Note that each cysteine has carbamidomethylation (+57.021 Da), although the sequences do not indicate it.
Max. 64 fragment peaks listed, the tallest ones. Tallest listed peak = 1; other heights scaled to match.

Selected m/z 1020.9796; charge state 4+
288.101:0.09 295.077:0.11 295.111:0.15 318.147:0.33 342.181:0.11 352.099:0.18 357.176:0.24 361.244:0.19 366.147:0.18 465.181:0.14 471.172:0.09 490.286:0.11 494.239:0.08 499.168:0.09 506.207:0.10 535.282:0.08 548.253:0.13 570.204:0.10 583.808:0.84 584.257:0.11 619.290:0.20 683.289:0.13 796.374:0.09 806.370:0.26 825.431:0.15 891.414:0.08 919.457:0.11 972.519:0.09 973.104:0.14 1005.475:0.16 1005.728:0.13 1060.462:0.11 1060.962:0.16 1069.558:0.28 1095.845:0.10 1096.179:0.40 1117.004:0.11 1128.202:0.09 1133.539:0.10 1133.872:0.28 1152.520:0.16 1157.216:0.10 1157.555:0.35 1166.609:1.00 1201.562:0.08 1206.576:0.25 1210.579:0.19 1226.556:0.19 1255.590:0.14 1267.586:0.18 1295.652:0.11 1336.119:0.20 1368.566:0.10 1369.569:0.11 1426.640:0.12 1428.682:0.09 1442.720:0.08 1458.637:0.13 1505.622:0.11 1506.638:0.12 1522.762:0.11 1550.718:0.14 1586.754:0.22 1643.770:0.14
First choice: IGM[Oxidation]M[Oxidation]FALSVDEALHDNFSDRDELFEPPFSTFEITK (90%)
Elemental formula: C183H270N42O60S2
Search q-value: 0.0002
Protein: Succinyl-diaminopimelate desuccinylase (COPRO5265_0246, B5Y767)
Measured neutral mass: 4079.889 Da
Order not fixed by the main ion series: I1-M3, S8-L13, D15-L23, P27-F28, S29-F31, I33-K35
Peak annotations:
y3 361.244
y4 490.286
y7 825.431
y9 1069.558
y9 2+ 535.282
y10 1166.609
y10 2+ 583.808
y11 1295.652
y12 1442.720
y21 2+ 1267.586
y22 2+ 1336.119
y28 3+ 1095.845
y29 3+ 1133.539
y30 3+ 1157.216
b3 318.147
b4 465.181
b6 683.289
b7 796.374
y20-NH3 2+ 1201.562
b5-CH4SO 548.253
b6-CH4SO 619.290
int. M[Oxidation]M[Oxidation] 295.077
int. M[Oxidation]F 295.111
int. PPF 342.181
int. GM[Oxidation]M[Oxidation] 352.099
int. M[Oxidation]FA 366.147
int. GM[Oxidation]M[Oxidation]F 499.168
y29 3+ iso1 1133.872
y30 3+ iso1 1157.555

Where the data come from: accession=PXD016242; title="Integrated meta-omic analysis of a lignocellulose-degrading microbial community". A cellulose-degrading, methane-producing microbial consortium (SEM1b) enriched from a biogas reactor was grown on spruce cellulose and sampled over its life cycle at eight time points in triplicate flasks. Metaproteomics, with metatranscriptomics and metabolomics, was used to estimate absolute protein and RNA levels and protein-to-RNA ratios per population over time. Recorded for this sample: organism: SEM1b microbial consortium (Ruminiclostridium thermocellum, Coprothermobacter proteolyticus, Methanothermobacter thermautotrophicus and others); material: cells from culture; medium: spruce cellulose medium; time: 13 h. Proteolytic enzyme: trypsin. Acquired on Q Exactive with HCD.